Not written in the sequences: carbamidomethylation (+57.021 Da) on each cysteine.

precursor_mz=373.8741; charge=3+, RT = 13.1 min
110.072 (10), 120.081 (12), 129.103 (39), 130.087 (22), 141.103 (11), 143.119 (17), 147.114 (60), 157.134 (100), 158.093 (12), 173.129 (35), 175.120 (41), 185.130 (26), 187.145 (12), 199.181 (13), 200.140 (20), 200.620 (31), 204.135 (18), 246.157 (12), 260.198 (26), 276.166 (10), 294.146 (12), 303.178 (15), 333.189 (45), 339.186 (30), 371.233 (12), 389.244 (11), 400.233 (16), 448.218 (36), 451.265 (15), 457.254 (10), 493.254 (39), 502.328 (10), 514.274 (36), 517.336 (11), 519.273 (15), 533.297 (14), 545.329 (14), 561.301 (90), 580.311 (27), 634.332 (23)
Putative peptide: HGLGAGLGGPGAR (confidence 0.99)
PTMs: none
Monoisotopic mass: 1118.5945 Da
Error: +5.3 ppm
Share of listed intensity explained: 22%
Bond coverage: 7 of 12
From protein: DDB1- and CUL4-associated factor 10 (DCAF10, Q5QP82)
Order taken from the database: H1-G6
Explained peaks: imm. H 110.072 | y1-NH3 158.093 | y1 175.120 | y4++ 200.620 | y2 246.157 | y3 303.178 | y4 400.233 | y5 457.254 | b6 493.254 | y6 514.274

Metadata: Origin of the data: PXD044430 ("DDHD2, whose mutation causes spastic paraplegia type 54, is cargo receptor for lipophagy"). The biological material was derived from Homo sapiens. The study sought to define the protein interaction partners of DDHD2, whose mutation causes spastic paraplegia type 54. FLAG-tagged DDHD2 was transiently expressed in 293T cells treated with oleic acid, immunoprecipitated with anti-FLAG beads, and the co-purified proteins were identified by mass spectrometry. Conditions of this sample: strain: 293T; material: cell lysate; genotype: FLAG-DDHD2 overexpression; treatment: oleic acid; extract: anti-FLAG immunoprecipitation. Cleavage enzyme: trypsin. Fragment spectra were generated by HCD and measured on Orbitrap Fusion Lumos.